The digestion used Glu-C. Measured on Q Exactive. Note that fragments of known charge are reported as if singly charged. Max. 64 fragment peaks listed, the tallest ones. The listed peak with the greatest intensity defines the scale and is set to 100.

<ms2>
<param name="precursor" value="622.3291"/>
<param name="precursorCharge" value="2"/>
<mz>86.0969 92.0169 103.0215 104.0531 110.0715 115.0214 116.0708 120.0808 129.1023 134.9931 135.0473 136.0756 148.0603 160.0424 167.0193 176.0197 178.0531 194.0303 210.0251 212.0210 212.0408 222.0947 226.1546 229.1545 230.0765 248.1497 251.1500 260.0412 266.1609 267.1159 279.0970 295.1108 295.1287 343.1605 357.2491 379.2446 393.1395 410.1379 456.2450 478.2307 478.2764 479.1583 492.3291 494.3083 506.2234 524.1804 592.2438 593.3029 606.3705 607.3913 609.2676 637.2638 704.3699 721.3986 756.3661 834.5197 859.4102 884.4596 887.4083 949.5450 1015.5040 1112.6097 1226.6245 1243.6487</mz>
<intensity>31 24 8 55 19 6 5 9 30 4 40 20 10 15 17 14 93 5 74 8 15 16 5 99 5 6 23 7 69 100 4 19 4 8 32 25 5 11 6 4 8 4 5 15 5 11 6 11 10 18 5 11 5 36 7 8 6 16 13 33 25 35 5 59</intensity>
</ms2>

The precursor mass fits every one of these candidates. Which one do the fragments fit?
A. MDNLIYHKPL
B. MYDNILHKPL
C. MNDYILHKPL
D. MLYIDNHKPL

Answer: B (MYDNILHKPL).

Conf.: 99%
Peak annotations: 229.15 [y2]; 357.25 [y3]; 494.31 [y4]; 607.39 [y5]; 834.52 [y7]; 949.55 [y8]; 1112.61 [y9]; 295.11 [b2]; 410.14 [b3]; 524.18 [b4]; 637.26 [b5]; 887.41 [b7]; 1015.50 [b8]; 267.12 [a2]; 609.27 [a5]; 859.41 [a7]; 1243.65 [precursor]; 226.15 [internal KP]; 230.08 [internal DN]; 251.15 [internal LH]; 266.16 [internal HK]; 279.10 [internal YD]; 343.16 [internal DNI]; 379.24 [internal LHK]; 393.14 [internal YDN]; 456.25 [internal DNIL]; 478.28 [internal NILH]; 492.33 [internal ILHK]; 506.22 [internal YDNI]; 86.10 [imm(L/I)]; 104.05 [imm(M)]; 110.07 [imm(H)]; 136.08 [imm(Y)]